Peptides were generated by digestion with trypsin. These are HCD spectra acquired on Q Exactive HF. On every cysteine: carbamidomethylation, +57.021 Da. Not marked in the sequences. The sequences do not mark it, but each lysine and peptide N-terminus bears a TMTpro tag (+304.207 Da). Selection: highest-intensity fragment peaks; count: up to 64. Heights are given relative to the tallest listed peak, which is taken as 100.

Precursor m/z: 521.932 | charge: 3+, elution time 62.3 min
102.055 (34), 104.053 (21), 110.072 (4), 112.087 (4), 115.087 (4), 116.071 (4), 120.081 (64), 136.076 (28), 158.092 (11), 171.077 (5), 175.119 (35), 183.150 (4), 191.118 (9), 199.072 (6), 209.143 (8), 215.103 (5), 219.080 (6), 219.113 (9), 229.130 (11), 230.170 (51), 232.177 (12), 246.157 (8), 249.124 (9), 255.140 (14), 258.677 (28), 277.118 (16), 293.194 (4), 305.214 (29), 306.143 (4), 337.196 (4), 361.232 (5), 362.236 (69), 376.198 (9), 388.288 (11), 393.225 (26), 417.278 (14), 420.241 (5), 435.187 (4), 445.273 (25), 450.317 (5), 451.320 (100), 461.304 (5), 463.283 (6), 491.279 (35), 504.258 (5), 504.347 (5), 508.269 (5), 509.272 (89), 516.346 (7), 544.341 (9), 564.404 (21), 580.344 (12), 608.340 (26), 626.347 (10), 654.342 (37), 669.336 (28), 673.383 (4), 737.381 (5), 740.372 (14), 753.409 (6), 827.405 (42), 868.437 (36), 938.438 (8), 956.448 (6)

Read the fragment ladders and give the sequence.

Since the precursor at m/z 521.932 has charge 3+, its neutral mass is 1562.774 Da.

y fragments, read from the C-terminus, starting with one water and one proton (19.018):
y1 175.119: +156.101 = R
y2 246.157: +71.038 = A
y3 393.225: +147.068 = F
y5 669.336: +276.111 = a gap that may be E + F (this step gives no order)
y6 740.372: +71.036 = A
y7 827.405: +87.033 = S
y8 956.448: +129.043 = E
Taking the last y ion from MH+ leaves 607.33 = a gap that may be M(+15.99) + R, after taking off the terminal +304.21 (this step gives no order)

Take a proton (1.007) as the start and read the b series from the N-terminus:
b1 362.236: +361.229 = G with the terminal +304.21
b2 509.272: +147.036 = M(+15.99)
b3 608.340: +99.068 = V
b4 737.381: +129.041 = E

So far the sequence reads GM(+15.99)VESA[gap 276.111]FAR, with masses in place of the unread parts.

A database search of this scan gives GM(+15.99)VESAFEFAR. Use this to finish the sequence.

Gap 276.111 -> FE (276.111)
Peptide mass: 1562.772 Da (calculated).

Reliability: almost certain, 99%
Labelled peaks: 175.12 y1 | 246.16 y2 | 393.23 y3 | 669.34 y5 | 740.37 y6 | 827.41 y7 | 956.45 y8 | 362.24 b1 | 509.27 b2 | 608.34 b3 | 737.38 b4 | 158.09 y1-NH3 | 229.13 y2-NH3 | 376.20 y3-NH3 | 504.26 y4-H2O | 938.44 y8-H2O | 445.27 b2-CH4SO | 544.34 b3-CH4SO | 673.38 b4-CH4SO | 580.34 a3 | 191.12 internal AF-CO | 219.11 internal AF | 249.12 internal FE-CO | 277.12 internal FE | 306.14 internal SAF | 435.19 internal ESAF | 102.06 imm. E | 104.05 imm. M | 112.09 imm. R-NH3 | 120.08 imm. F | 305.21 intact tag